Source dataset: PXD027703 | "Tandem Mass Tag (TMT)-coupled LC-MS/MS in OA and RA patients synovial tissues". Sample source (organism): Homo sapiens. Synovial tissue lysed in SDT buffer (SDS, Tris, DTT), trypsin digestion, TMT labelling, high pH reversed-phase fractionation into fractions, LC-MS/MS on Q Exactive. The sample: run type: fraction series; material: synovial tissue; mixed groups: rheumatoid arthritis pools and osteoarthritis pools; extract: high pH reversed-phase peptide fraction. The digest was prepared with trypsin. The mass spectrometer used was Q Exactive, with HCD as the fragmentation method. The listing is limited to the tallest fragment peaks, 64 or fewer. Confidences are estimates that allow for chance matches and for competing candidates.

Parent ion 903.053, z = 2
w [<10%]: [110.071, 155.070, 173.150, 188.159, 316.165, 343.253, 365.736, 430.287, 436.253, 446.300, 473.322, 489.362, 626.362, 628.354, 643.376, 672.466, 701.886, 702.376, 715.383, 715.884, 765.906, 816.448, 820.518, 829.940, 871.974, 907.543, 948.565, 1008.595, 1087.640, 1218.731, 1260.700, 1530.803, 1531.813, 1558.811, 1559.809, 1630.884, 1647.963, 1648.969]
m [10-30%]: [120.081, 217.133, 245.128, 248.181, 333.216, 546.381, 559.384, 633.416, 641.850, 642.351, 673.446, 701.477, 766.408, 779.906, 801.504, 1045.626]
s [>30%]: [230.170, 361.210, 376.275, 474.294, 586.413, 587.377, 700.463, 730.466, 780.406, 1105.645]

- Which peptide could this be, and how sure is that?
  [TMT6plex]-MLLIPTSFSPLK[TMT6plex]
Confidence: very high

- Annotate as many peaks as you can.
  b3	587.38
tag ion	230.17
b2	474.29
y8	1105.65
y3	586.41
b4	700.46
y1	376.28
b1	361.21
y4	673.45
immonium F	120.08
a1	333.22
a3	559.38
a2	446.30
y2	489.36
y9	1218.73
a4	672.47
y6	907.54
y5	820.52
y7	1008.60
y8-H2O	1087.64